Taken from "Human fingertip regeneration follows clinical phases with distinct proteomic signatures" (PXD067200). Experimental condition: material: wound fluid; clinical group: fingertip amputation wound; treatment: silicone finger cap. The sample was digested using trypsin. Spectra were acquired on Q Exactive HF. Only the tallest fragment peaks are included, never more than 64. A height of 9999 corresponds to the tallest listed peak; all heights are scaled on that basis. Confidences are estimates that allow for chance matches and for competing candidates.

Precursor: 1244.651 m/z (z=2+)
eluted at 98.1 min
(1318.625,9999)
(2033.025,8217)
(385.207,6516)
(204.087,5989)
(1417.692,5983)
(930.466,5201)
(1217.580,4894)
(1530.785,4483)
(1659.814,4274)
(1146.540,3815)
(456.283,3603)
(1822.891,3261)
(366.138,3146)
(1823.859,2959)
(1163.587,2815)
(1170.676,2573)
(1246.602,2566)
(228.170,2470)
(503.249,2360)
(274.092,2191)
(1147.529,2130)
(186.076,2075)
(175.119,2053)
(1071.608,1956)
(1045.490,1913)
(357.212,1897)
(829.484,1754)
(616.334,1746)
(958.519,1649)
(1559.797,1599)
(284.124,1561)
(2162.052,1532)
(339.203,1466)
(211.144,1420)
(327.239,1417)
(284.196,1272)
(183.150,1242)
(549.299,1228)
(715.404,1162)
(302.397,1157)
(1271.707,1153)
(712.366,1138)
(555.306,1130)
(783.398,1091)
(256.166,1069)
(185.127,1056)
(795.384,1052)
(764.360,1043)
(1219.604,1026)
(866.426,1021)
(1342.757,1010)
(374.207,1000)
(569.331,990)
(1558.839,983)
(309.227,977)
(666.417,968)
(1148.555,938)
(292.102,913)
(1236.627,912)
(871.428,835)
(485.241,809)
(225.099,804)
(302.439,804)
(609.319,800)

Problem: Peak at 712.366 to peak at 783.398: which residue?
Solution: Peak-to-peak difference 71.032; matches alanine (A), residue mass 71.037.

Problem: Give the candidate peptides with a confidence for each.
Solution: VKVEPLYELVTATDFAYSSTVR
P(correct): 99%
Lower-ranked matches: -

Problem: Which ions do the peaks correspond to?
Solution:
ion	m/z
y1	175.12
b2-17	211.14
b2	228.17
b3-18	309.23
b3	327.24
internal KVE-18	339.20
internal KVE	357.21
internal PLY	374.21
b4	456.28
internal EPLY	503.25
y5	549.30
internal PLYEL	616.33
b6	666.42
y6	712.37
internal PLYELV	715.40
y7	783.40
b7	829.48
y8	930.47
b8	958.52
y9	1045.49
b9	1071.61
y10	1146.54
b10	1170.68
y11	1217.58
b11	1271.71
y12	1318.63
b12	1342.76
y13	1417.69
y14	1530.79
b14	1558.84
y15	1659.81
y16	1822.89
y18	2033.03
y19	2162.05

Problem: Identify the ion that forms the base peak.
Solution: The ion observed at m/z 1318.625 is y12. It represents the last 12 residues (TATDFAYSSTVR), charge 1+.

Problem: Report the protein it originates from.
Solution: Complement component C8 beta chain (C8B, P07358), residues 465 to 486.

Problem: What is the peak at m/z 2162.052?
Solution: The peak at m/z 2162.052 comes from y19, that is, the last 19 residues (EPLYELVTATDFAYSSTVR), charge 1+.

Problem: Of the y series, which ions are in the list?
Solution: y1, y5, y6, y7, y8, y9, y10, y11, y12, y13, y14, y15, y16, y18 and y19.